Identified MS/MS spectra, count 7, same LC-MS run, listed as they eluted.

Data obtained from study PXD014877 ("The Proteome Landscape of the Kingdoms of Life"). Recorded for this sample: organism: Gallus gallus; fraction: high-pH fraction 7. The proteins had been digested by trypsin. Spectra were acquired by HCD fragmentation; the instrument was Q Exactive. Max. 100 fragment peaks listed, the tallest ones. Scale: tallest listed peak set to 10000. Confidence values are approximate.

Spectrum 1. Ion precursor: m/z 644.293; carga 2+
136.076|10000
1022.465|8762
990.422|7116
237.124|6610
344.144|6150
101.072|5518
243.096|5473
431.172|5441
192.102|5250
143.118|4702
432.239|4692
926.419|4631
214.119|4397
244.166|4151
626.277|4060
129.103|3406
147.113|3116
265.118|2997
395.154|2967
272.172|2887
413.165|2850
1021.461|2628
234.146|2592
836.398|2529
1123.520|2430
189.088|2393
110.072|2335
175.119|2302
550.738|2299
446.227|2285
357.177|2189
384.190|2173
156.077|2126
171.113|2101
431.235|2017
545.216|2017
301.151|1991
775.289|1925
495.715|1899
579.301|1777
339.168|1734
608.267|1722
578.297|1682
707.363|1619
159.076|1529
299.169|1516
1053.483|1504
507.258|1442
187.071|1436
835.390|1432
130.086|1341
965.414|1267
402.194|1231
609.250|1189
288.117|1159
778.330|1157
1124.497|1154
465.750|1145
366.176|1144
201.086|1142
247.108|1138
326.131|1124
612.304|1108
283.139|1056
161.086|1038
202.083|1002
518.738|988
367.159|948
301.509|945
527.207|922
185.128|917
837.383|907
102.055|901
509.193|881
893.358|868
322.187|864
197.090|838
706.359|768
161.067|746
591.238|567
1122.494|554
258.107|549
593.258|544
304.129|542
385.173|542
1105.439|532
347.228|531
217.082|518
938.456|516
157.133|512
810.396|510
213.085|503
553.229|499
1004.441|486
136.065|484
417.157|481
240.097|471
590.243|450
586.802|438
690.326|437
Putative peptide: YTGEEQAC[+57.0215]TVK as its M+2 isotope (confidence 0.98)
Peaks accounted for: 101.072 [Imm-Q], 102.055 [Imm-E], 129.103 [y1-H2O], 130.086 [y1-NH3], 136.076 [Imm-Y], 147.113 [y1], 237.124 [a2], 247.108 [b2-H2O], 265.118 [b2], 304.129 [b3-H2O], 347.228 [y3], 507.258 [y4], 578.297 [y5], 579.301 [y5 isotope], 706.359 [y6], 707.363 [y6 isotope], 835.390 [y7], 836.398 [y7 isotope], 1004.441 [y9-NH3], 1021.461 [y9], 1022.465 [y9 isotope], 1122.494 [y10]

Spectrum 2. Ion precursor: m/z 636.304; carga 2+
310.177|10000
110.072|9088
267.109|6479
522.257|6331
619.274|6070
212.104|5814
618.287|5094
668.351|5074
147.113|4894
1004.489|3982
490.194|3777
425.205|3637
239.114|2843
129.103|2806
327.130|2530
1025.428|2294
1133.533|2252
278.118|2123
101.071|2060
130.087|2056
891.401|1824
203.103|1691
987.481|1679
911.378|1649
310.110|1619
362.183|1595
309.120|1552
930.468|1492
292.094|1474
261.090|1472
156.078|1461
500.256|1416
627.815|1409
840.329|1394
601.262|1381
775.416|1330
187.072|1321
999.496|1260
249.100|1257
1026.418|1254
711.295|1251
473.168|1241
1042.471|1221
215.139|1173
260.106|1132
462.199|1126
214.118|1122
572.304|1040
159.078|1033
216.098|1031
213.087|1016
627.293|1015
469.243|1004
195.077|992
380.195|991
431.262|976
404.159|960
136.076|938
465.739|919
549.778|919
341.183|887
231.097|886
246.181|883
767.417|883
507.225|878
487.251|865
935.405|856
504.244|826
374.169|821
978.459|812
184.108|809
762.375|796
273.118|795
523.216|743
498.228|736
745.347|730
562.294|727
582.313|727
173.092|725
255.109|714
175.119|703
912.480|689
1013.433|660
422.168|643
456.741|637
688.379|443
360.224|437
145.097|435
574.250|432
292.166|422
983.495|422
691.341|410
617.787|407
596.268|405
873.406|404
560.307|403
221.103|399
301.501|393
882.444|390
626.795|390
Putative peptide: HELSEDEANVK as its M+1 isotope (confidence 0.99)
Peaks accounted for: 110.072 [Imm-H], 129.103 [y1-H2O], 130.087 [y1-NH3], 147.113 [y1], 239.114 [a2], 246.181 [y2], 249.100 [b2-H2O], 267.109 [b2], 360.224 [y3], 362.183 [b3-H2O], 380.195 [b3], 431.262 [y4], 560.307 [y5], 596.268 [b5], 626.795 [p-H2O++], 627.293 [p-NH3++], 711.295 [b6], 840.329 [b7], 873.406 [y8-H2O], 891.401 [y8], 911.378 [b8], 987.481 [y9-NH3], 1004.489 [y9], 1025.428 [b9], 1133.533 [y10]

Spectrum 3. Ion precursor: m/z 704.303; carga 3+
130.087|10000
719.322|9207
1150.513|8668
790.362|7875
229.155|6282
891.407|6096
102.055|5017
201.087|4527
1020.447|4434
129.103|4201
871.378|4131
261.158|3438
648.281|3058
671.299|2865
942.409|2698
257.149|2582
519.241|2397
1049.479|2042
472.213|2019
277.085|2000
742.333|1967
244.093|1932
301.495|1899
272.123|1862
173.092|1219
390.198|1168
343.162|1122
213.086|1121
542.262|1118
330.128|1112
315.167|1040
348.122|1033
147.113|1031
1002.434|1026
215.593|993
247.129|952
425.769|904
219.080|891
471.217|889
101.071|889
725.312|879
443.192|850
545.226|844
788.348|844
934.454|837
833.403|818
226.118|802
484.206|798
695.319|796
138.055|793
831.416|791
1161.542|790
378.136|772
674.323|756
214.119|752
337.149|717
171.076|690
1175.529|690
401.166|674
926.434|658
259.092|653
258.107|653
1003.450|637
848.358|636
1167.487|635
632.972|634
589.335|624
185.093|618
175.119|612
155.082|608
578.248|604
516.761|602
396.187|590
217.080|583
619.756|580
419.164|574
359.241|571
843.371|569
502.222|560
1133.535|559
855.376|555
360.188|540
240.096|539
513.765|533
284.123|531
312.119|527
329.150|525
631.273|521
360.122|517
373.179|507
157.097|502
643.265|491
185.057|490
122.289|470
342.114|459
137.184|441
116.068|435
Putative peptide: VGGEQAEAEAM[+15.9949]ETAAEEENK as its M+2 isotope (confidence 0.99)
Peaks accounted for: 101.071 [Imm-Q], 102.055 [Imm-E], 129.103 [a2], 130.087 [y1-NH3], 147.113 [y1], 155.082 [TA-H2O internal], 157.097 [b2], 173.092 [TA internal], 201.087 [AE internal], 214.119 [b3], 219.080 [AM[+15.9949] internal], 240.096 [EQ-H2O internal], 244.093 [EN internal], 258.107 [EQ internal], 259.092 [EE internal], 261.158 [y2], 272.123 [AEA internal], 277.085 [M[+15.9949]E internal], 312.119 [EAE-H2O internal], 315.167 [a4], 330.128 [EAE internal], 343.162 [b4], 348.122 [EAM[+15.9949] internal], 360.122 [M[+15.9949]ET-H2O internal], 373.179 [y3-NH3], 378.136 [M[+15.9949]ET internal], 390.198 [y3], 401.166 [AEAE internal], 471.217 [b5], 502.222 [y4-NH3], 519.241 [y4], 542.262 [b6], 619.756 [y11++], 648.281 [y5], 671.299 [b7], 719.322 [y6], 725.312 [b8-NH3], 742.333 [b8], 790.362 [y7], 871.378 [b9], 891.407 [y8], 942.409 [b10], 1002.434 [y9-H2O], 1020.447 [y9], 1167.487 [y10]

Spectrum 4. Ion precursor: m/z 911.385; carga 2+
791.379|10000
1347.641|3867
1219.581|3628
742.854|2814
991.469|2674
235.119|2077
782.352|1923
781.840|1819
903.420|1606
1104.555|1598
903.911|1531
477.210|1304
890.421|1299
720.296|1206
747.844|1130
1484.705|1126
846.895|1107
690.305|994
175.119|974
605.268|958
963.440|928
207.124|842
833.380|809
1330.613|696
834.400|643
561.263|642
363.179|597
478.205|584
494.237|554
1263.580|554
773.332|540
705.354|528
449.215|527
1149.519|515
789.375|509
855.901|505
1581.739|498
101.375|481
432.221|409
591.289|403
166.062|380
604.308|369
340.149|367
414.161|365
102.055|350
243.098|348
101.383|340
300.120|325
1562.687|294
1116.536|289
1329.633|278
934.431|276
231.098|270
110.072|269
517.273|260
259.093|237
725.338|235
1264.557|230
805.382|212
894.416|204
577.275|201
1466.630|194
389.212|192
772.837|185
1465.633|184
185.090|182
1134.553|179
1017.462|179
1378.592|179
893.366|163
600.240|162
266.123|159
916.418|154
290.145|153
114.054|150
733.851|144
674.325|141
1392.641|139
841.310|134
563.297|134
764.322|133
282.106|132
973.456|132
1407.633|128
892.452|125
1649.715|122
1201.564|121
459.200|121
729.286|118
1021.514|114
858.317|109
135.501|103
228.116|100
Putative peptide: EEPSDNWEETSGAVDR as its M+1 isotope (confidence 0.90)
Peaks accounted for: 102.055 [a1], 175.119 [y1], 231.098 [a2], 259.093 [b2], 290.145 [y2], 389.212 [y3], 517.273 [y5], 604.308 [y6], 705.354 [y7], 772.837 [y14-H2O++], 773.332 [y14-NH3++], 781.840 [y14++], 834.400 [y8], 841.310 [b7-NH3], 858.317 [b7], 963.440 [y9], 1149.519 [y10], 1263.580 [y11], 1378.592 [y12], 1465.633 [y13], 1466.630 [y13 isotope], 1562.687 [y14]

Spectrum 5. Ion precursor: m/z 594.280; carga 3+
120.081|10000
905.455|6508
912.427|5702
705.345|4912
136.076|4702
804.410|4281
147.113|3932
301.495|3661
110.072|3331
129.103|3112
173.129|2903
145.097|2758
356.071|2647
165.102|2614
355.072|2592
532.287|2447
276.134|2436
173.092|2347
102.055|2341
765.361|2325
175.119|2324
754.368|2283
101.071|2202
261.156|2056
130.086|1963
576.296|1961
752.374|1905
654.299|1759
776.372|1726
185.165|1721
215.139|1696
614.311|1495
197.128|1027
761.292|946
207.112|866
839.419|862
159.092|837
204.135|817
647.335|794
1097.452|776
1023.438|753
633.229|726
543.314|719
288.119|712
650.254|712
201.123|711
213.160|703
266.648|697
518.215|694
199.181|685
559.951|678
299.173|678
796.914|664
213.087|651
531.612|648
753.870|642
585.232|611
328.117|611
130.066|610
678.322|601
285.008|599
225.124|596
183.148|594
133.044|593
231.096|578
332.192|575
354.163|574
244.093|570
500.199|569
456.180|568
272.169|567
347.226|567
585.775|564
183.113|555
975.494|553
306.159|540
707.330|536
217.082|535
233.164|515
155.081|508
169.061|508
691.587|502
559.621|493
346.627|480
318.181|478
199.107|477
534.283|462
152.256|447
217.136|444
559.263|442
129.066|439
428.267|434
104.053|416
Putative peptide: TADTEDQITVENDSIK as its M+2 isotope (confidence 0.90)
Peaks accounted for: 101.071 [Imm-Q], 102.055 [Imm-E], 129.103 [y1-H2O], 130.086 [y1-NH3], 145.097 [a2], 147.113 [y1], 155.081 [b2-H2O], 173.092 [b2], 288.119 [b3], 347.226 [y3], 500.199 [b5-H2O], 518.215 [b5], 559.263 [y5-NH3], 576.296 [y5], 633.229 [b6], 705.345 [y6], 761.292 [b7], 804.410 [y7], 905.455 [y8]

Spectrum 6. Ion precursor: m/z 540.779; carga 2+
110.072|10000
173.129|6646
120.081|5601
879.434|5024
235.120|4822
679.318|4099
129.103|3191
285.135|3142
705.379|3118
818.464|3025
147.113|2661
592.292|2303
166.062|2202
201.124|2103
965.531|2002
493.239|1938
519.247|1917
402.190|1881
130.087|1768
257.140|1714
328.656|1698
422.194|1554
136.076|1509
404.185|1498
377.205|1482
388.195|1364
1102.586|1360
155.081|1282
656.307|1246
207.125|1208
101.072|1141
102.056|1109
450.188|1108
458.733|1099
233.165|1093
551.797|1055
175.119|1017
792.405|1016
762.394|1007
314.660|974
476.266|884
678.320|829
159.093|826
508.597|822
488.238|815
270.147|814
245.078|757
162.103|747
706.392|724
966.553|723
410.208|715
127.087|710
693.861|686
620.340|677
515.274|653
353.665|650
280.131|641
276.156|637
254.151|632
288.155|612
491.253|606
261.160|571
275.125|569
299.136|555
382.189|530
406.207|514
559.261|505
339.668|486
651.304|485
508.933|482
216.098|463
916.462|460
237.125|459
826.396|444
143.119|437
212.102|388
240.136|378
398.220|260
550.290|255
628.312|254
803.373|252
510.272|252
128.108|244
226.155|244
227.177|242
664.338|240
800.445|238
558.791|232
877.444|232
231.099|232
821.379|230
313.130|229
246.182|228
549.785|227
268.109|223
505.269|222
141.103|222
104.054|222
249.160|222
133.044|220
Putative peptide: TVSLWSSSGR as its M+1 isotope (confidence 0.99)
Peaks accounted for: 159.093 [Imm-W], 173.129 [a2], 175.119 [y1], 201.124 [b2], 270.147 [b3-H2O], 288.155 [b3], 388.195 [y4-H2O], 406.207 [y4], 493.239 [y5], 679.318 [y6], 792.405 [y7], 879.434 [y8]

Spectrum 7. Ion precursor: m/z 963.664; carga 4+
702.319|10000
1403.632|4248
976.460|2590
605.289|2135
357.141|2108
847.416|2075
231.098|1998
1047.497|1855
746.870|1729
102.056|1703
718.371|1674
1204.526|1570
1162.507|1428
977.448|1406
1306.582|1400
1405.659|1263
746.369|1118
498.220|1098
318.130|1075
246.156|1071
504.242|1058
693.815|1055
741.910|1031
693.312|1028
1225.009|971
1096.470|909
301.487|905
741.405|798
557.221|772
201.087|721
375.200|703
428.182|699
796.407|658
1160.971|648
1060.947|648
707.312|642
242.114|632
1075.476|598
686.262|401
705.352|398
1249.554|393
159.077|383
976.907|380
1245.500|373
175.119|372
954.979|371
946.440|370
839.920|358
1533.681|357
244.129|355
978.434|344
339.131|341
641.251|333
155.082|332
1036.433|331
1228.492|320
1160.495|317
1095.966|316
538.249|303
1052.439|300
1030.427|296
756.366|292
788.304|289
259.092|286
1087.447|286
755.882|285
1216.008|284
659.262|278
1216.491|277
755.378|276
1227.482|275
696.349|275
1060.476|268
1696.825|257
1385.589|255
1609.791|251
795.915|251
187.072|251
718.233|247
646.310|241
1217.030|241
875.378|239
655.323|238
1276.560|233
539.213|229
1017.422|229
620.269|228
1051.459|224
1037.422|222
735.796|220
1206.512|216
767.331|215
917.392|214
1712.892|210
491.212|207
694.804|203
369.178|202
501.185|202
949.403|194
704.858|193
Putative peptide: SAEGN[+0.9840]GAAEQNGSAPASGHGEAPAAEEPGSDAEELTEEAR (confidence 0.90)
Peaks accounted for: 102.056 [Imm-E], 155.082 [PG internal], 159.077 [b2], 175.119 [y1], 187.072 [EG internal], 201.087 [AE internal], 231.098 [TE internal], 242.114 [PGS internal], 246.156 [y2], 259.092 [EE internal], 357.141 [PGSD internal], 369.178 [EAPA internal], 375.200 [y3], 498.220 [PAAEE internal], 504.242 [y4], 557.221 [PGSDAE internal], 605.289 [y5], 641.251 [b8-H2O], 659.262 [b8], 693.312 [y13-H2O++], 693.815 [y13-NH3++], 702.319 [y13++], 718.371 [y6], 788.304 [b9], 847.416 [y7], 976.460 [y8], 977.448 [y19-H2O++], 1047.497 [y9], 1051.459 [b24-H2O++], 1095.966 [b25++], 1160.495 [b26++], 1216.008 [b27-H2O++], 1216.491 [b27-NH3++], 1225.009 [b27++], 1227.482 [b14-H2O], 1228.492 [b14-H2O isotope], 1245.500 [b14], 1249.554 [y11], 1306.582 [y12], 1403.632 [y13]